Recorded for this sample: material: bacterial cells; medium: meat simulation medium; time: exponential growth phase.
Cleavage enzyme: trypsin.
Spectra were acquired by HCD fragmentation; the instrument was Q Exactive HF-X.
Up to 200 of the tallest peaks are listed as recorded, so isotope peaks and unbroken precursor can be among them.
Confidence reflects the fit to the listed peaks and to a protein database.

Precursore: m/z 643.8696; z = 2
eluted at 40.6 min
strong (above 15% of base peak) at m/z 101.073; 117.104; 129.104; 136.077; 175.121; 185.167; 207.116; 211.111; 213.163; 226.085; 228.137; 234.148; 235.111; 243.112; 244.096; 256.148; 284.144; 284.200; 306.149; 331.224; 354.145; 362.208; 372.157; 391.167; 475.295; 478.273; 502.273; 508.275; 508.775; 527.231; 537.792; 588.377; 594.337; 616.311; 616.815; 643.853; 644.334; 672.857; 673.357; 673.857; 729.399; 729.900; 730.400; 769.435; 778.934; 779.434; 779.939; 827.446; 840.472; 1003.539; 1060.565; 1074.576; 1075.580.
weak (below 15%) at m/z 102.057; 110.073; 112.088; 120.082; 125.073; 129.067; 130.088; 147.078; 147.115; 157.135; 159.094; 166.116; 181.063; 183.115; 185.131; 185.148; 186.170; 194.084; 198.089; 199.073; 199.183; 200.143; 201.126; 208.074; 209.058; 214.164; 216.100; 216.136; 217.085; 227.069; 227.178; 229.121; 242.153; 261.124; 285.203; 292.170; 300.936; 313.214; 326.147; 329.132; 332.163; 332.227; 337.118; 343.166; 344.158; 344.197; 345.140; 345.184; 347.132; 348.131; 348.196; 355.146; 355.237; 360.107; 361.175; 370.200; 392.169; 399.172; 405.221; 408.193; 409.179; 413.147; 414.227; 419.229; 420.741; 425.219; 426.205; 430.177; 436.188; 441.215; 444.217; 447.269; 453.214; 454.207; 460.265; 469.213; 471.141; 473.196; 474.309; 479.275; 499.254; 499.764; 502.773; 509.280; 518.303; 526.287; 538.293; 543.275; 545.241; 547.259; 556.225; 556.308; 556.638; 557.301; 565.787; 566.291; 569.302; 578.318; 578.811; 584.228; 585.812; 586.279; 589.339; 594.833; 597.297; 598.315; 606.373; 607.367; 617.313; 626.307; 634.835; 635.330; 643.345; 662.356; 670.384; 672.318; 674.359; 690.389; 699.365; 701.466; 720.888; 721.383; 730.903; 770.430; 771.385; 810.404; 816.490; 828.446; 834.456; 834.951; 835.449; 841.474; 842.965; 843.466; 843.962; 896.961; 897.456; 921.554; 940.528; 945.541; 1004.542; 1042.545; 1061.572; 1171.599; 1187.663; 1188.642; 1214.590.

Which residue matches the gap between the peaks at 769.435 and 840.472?
That is a gap of 71.037, so it matches alanine (A) (residue mass 71.037).

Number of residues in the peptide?
11 residues long.

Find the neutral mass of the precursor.
1285.725 Da, from (m/z − 1.00728) × 2.

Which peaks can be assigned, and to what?
y_1 (147.115), y_2 (234.148), y_4 (478.273), y_5 (606.373), y_6 (769.435), y_7 (840.472), y_7^2 (420.741), y_8 (1003.539), y_8^2 (502.273), y_9 (1074.576), y_9^2 (537.792), y_10 (1187.663), y_10^2 (594.337), b_2 (213.163), b_3 (284.200), b_4 (447.269), b_5 (518.303), y_1-H2O (129.104), y_1-NH3 (130.088), y_2-H2O (216.136), y_4-H2O (460.265), y_5-NH3 (589.339), a_2 (185.167), int(AYA) (306.149), int(PFS) (332.163), int(LAY) (348.196), int(AYAY) (469.213), imm F (120.082), imm Y (136.077), a_2 isotope (186.170), b_2 isotope (214.164), b_3 isotope (285.203), y_4 isotope (479.275), y_8^2 isotope (502.773), y_9^2 isotope (538.293), y_10^2 isotope (594.833), y_7 isotope (841.474), y_8 isotope (1004.542), y_9 isotope (1075.580)

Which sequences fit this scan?
VLAYAYKPFSK (99%)
Looks chimeric with: VQDEDILIQSK (2+, m/z 644.35): b_2 (228.137), b_3 (343.166), y_3 (362.208), y_4 (475.295), y_5 (588.377), y_6 (701.466), y_7 (816.490), y_8 (945.541), y_9 (1060.565)